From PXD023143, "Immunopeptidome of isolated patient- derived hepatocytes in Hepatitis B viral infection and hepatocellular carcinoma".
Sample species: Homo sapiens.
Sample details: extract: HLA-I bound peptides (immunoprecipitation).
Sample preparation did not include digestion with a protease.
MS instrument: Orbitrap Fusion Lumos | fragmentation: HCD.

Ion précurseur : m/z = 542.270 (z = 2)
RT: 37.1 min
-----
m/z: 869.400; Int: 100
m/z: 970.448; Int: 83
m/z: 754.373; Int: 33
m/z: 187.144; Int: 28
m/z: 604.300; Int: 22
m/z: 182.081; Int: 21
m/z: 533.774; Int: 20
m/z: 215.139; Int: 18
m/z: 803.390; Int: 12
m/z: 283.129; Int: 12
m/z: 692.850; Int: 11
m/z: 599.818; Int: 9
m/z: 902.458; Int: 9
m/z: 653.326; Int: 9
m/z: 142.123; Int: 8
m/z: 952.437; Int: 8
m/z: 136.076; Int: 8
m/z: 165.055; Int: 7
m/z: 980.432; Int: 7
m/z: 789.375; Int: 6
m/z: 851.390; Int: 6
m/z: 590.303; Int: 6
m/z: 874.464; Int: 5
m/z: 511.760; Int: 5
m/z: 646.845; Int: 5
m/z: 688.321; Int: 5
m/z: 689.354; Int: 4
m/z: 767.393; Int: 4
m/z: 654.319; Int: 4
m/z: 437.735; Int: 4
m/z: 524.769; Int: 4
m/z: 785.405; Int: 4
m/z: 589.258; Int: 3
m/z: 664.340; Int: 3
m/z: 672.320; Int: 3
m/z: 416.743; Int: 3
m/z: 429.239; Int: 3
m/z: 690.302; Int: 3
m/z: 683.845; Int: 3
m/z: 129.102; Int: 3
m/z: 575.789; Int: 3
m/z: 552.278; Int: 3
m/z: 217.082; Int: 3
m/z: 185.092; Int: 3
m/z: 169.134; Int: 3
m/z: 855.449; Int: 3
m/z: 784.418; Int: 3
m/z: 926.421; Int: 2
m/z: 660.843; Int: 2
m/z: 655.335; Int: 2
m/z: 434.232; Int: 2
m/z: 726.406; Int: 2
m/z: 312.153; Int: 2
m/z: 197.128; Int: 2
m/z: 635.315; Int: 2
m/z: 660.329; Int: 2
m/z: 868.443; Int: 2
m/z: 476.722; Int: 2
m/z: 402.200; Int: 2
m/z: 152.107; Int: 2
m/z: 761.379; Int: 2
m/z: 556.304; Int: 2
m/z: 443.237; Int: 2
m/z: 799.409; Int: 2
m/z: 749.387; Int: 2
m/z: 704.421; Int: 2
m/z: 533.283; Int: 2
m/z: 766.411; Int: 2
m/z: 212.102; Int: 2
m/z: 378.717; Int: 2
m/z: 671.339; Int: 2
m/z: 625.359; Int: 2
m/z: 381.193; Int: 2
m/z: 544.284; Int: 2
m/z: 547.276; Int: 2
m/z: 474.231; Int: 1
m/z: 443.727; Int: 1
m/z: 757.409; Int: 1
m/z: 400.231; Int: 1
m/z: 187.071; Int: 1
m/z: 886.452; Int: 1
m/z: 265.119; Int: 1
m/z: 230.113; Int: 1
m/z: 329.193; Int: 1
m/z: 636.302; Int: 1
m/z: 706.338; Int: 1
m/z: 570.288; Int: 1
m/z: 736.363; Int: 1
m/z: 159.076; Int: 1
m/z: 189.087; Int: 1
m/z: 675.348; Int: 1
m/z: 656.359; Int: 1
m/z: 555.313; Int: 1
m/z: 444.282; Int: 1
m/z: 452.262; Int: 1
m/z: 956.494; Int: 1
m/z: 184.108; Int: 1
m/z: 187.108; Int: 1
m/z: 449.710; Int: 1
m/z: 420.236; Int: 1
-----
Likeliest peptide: ITDTTRDVY (99%)
Calculated mass: 1082.5244 Da | Backbone bonds with an ion: 7 of 8 | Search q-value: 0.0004 | Taxon: Homo sapiens
Peak assignments:
immonium Y: 136.076
y1: 182.081
a2: 187.144
internal-TD-CO: 189.087
b2-H2O: 197.128
b2: 215.139
internal-TD: 217.082
b3-H2O: 312.153
b7++: 402.200
internal-DTTR: 474.231
y8-H2O++: 476.722
y4: 552.278
y5-H2O: 635.315
y5-NH3: 636.302
y5: 653.326
b6-NH3: 671.339
y6-H2O: 736.363
y6: 754.373
b7: 803.390
y7-H2O: 851.390
y7: 869.400
a8: 874.464
b8: 902.458
y8-H2O: 952.437
y8: 970.448